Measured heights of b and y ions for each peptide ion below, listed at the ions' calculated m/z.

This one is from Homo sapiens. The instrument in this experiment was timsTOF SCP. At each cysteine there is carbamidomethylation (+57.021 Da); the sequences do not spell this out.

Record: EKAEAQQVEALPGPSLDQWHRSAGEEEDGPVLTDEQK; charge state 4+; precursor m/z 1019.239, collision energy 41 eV
542.767 27 b10++
744.839 70 y13++
852.384 81 y16++
884.447 87 b8
929.494 92 y8
986.515 50 y9
1084.527 53 b10
1213.546 100 y21++

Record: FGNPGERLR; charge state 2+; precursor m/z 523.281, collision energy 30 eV
319.140 96 b3
444.304 85 y3
573.347 100 y4
630.368 84 y5
871.442 40 b8

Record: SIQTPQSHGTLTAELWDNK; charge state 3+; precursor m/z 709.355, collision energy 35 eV
201.123 44 b2
261.156 34 y2
329.182 43 b3
376.183 37 y3
402.698 61 y6++
430.230 38 b4
488.740 19 y8++
545.282 35 y9++
562.262 27 y4
626.320 35 b12++
675.346 29 y5
692.846 22 y12++
800.392 40 y14++
804.389 37 y6
848.918 100 y15++
875.426 33 y7
899.442 36 y16++
933.455 29 b17++
963.471 34 y17++
976.473 20 y8
1037.501 21 b10
1089.557 4 y9
1150.585 18 b11
1190.605 25 y10
1247.627 20 y11

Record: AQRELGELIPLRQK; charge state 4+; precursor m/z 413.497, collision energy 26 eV
275.171 46 y2
321.208 66 y5++
356.204 49 b3
377.750 64 y6++
431.272 39 y3
434.292 13 y7++
485.247 39 b4
527.324 50 y9++
544.357 45 y4
598.331 60 b5
641.409 100 y5
655.352 31 b6
754.493 26 y6
784.395 73 b7
867.577 31 y7
897.479 16 b8